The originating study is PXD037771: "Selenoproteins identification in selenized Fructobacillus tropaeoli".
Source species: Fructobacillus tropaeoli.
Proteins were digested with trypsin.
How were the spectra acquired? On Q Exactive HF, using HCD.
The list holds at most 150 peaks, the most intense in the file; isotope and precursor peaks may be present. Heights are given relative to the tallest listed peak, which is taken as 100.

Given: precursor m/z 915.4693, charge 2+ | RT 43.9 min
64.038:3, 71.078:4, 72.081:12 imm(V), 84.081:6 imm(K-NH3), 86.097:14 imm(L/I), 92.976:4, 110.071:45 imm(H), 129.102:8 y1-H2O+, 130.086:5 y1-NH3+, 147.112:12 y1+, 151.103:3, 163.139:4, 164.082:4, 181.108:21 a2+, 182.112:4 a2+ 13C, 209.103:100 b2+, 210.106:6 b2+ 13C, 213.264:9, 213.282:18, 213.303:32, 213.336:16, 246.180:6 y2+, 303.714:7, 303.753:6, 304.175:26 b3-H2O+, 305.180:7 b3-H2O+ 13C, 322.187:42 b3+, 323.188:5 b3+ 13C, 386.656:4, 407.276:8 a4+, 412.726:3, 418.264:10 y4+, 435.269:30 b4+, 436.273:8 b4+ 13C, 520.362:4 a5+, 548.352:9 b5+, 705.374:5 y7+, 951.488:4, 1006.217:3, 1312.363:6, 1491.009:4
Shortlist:
- HAIILSDM(ox)IDTGEATVK | confident, 99%
Mods: oxidation on M8; Calculated mass: 1828.9241 Da; Explained intensity: 75%; Backbone bonds with an ion: 8 of 16; Observed mass: 1828.924 Da; Stretches of unproven order: H1-A2, S6-D10, T11-E13, A14-T15